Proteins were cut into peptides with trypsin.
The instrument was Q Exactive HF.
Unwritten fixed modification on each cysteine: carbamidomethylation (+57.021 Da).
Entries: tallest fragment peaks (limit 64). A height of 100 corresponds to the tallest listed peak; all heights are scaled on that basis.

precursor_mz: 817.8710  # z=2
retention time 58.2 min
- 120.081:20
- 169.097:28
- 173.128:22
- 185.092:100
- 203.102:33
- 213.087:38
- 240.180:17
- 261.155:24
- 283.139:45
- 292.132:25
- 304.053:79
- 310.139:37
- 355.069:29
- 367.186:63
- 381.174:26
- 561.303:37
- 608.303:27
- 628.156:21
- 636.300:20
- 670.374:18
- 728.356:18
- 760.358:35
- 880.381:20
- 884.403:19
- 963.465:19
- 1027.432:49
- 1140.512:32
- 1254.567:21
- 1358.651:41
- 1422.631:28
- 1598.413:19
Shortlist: {"DPPANLFEDM[+15.9949]DLNK": "99%"}
Molecular formula: C70H107N17O26S | Error: -1.2 ppm | Intensity explained: 62% | Cleavages seen: 10 of 13 | Neutral mass: 1633.727 Da | Residues whose order the peaks leave open: M10-L12, N13-K14
Annotation:
- 120.081:20 immonium F
- 169.097:28 int(PA)
- 173.128:22 ?
- 185.092:100 a2
- 203.102:33 ?
- 213.087:38 b2
- 240.180:17 ?
- 261.155:24 y2
- 283.139:45 int(PAN)
- 292.132:25 b3-H2O
- 304.053:79 ?
- 310.139:37 b3
- 355.069:29 ?
- 367.186:63 ?
- 381.174:26 b4
- 561.303:37 ?
- 608.303:27 b6
- 628.156:21 ?
- 636.300:20 y5
- 670.374:18 ?
- 728.356:18 y13-CH4SO^2
- 760.358:35 y13^2
- 880.381:20 y7
- 884.403:19 b8
- 963.465:19 ?
- 1027.432:49 y8
- 1140.512:32 y9
- 1254.567:21 y10
- 1358.651:41 y12-CH4SO
- 1422.631:28 ?
- 1598.413:19 ?